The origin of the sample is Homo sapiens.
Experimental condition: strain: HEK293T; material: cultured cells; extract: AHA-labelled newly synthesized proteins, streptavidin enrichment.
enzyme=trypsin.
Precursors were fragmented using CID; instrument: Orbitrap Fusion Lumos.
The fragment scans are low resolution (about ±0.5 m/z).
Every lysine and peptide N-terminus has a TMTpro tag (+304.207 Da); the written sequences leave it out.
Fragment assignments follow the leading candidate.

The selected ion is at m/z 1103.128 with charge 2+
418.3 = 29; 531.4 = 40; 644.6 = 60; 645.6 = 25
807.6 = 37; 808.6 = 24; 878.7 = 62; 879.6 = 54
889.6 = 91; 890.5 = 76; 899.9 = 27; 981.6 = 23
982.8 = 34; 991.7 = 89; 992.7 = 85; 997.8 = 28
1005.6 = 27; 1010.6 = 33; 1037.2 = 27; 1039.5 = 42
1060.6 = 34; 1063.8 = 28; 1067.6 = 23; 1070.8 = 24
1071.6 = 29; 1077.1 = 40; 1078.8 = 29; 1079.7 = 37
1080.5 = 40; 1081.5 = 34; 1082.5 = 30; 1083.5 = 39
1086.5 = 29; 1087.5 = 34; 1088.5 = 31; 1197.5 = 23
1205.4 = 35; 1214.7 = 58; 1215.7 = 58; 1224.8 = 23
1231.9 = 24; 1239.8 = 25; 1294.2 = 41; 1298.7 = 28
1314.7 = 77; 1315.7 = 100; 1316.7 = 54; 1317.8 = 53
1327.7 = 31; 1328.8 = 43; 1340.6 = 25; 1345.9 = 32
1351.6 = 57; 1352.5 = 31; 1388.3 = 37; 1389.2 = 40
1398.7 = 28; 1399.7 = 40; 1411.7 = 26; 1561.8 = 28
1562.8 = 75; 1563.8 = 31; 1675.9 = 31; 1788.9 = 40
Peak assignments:
889.6: y9
1214.7: y12
1327.7: y13
1398.7: y14
1561.8: y15
418.3: b1
531.4: b2
644.6: b3
807.6: b4
878.7: b5
991.7: b6
645.6: b3 isotope
808.6: b4 isotope
Putative IDs: {"LLIYAILPDGEVVGDSAR": 0.90}
Formula: C94[13C]7H166N22[15N]2O30
Theoretical neutral mass: 2204.2377 Da
Backbone bonds with an ion: 7 of 17
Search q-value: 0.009
Taxon: Bos taurus